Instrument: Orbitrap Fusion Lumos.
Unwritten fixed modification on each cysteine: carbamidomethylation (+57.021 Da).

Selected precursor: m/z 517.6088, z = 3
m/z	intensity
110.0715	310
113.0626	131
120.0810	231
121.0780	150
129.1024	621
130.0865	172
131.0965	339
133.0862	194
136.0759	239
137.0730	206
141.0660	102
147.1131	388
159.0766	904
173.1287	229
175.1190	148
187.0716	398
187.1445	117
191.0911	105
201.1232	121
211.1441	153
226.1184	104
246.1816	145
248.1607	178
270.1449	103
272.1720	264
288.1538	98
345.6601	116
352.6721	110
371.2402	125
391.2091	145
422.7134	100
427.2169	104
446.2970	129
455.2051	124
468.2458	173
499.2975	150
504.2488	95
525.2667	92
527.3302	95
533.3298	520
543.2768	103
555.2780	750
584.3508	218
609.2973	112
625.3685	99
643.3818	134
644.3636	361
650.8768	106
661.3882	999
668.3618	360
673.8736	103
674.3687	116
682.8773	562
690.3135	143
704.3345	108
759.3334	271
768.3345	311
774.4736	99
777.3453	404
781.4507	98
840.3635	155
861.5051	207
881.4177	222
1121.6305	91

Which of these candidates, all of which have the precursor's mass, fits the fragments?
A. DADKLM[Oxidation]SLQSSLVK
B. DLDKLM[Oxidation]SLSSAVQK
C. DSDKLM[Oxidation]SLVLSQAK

It's A: DADKLM[Oxidation]SLQSSLVK. Matches among the b and y ions: 15 for A, 1 for B and 1 for C.

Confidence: 99%
Fragment assignments:
y1-18: 129.1024
y1-17: 130.0865
y1: 147.1131
a2: 159.0766
int. SL-28: 173.1287
b2: 187.0716
int. SL: 201.1232
y2: 246.1816
int. SSL-18: 270.1449
int. SSL: 288.1538
b6^2: 345.6601
y4: 446.2970
int. DKLM[Oxidation]: 504.2488
b5-18: 525.2667
y5: 533.3298
b5: 543.2768
y11^2: 625.3685
y6-18: 643.3818
y6-17: 644.3636
y12-64^2: 650.8768
y6: 661.3882
y12-18^2: 673.8736
y12-17^2: 674.3687
y12^2: 682.8773
b6: 690.3135
b7-18: 759.3334
y7: 774.4736
b7: 777.3453
y8: 861.5051
y10: 1121.6305